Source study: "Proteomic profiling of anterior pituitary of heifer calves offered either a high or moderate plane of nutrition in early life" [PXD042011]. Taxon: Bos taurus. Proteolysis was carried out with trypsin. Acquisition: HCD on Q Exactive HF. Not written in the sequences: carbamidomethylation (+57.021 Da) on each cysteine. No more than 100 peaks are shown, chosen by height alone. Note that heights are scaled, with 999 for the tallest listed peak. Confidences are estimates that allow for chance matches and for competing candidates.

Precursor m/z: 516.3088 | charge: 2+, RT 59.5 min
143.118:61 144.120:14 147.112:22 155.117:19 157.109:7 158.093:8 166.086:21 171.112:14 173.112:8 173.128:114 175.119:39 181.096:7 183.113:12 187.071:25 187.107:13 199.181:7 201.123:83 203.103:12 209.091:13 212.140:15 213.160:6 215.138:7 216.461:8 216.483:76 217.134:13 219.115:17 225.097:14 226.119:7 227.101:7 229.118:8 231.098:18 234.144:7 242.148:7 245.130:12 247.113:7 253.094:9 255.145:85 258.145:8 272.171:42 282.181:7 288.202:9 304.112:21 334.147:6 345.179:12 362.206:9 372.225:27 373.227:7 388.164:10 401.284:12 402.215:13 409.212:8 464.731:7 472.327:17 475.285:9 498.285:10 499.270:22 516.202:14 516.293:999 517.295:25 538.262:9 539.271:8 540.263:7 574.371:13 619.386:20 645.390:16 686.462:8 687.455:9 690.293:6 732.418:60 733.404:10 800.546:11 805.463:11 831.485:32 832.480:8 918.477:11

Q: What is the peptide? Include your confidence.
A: SLVSGLLQSK
Match confidence: 0.99

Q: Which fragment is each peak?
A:
147.112	y1
173.128	a2
183.113	b2-H2O
201.123	b2
234.144	y2
258.145	int. SGL
282.181	b3-H2O
345.179	y3-NH3
362.206	y3
475.285	y4
645.390	y6
732.418	y7
831.485	y8

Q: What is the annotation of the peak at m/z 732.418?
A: Assignment for m/z 732.418: y7, i.e. the last 7 residues (SGLLQSK), charge 1+.